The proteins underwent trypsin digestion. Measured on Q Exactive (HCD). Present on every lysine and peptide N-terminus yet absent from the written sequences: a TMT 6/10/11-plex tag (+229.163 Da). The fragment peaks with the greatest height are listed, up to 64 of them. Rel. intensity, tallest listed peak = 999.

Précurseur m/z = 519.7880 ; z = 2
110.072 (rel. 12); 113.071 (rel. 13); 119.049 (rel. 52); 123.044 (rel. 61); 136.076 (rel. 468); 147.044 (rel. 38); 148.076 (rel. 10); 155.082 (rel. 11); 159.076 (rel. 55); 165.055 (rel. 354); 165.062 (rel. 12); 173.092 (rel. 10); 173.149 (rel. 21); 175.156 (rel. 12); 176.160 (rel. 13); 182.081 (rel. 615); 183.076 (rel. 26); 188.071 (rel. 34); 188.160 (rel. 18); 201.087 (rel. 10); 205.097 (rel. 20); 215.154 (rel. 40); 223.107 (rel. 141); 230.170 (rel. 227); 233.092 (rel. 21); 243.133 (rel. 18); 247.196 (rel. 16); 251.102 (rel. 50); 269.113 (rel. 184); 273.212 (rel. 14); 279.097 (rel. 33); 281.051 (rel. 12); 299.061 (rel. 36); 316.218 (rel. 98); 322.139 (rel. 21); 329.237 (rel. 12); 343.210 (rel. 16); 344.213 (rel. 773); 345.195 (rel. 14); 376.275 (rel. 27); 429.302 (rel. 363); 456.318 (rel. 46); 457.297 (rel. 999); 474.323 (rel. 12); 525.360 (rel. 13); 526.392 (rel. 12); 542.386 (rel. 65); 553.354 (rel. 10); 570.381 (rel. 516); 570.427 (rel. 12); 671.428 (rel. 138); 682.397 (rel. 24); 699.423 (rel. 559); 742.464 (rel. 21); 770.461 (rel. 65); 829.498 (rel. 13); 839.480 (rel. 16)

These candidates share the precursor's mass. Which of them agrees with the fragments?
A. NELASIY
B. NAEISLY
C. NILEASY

The answer is C. The number of matched b and y ions is 2 for A, 2 for B and 7 for C.

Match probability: 99%
Peak assignments:
136.076: Y immonium
159.076: internal AS
173.092: internal EA-CO
182.081: y1
183.076: internal EA-H2O
201.087: internal EA
230.170: tag ion
243.133: internal LE
251.102: y2-H2O
269.113: y2
316.218: a1
322.139: y3-H2O
344.213: b1
429.302: a2
457.297: b2
542.386: a3
553.354: b3-NH3
570.381: b3
671.428: a4
682.397: b4-NH3
699.423: b4
742.464: a5
770.461: b5
839.480: b6-H2O